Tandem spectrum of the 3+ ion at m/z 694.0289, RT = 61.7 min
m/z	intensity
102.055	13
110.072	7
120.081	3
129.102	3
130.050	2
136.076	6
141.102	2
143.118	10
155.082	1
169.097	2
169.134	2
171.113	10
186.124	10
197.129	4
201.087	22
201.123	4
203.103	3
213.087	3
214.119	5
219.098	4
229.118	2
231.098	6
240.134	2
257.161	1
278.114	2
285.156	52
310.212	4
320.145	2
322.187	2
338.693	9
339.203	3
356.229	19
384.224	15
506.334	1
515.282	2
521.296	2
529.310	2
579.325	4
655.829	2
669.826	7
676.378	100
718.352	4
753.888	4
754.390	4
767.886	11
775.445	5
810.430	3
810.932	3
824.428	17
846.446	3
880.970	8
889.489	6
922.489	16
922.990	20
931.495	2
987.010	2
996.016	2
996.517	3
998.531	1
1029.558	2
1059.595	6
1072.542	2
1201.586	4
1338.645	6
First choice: YNELRVAPEEHPVLLTEA (99%)
Modified residues: none; Formula: C93H146N24O30; Bond coverage: 11 of 17; Observed mass: 2079.065 Da
Assignments: y2+ (219.098) | y3+ (320.145) | b2+ (278.114) | b7+ (846.446) | b9+ (1072.542) | b10+ (1201.586) | b11+ (1338.645) | b11++ (669.826) | b12++ (718.352) | b13++ (767.886) | b14++ (824.428) | b15++ (880.970) | b16++ (931.495) | b17++ (996.016) | y2-H2O+ (201.087) | b16-H2O++ (922.489) | b17-H2O++ (987.010) | PVL internal (310.212) | immonium E (102.055) | immonium H (110.072) | immonium Y (136.076) | b16-H2O++ isotope (922.990) | b17++ isotope (996.517)

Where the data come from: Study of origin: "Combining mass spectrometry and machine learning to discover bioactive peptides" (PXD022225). The sample under study is from Mus musculus. Sample details: material: brain; strain: C57BL/KS; genotype: Lepr db/+; health: lean control; time: age 15 weeks. No protease digestion was performed before the peptides were measured. Fragmented by HCD.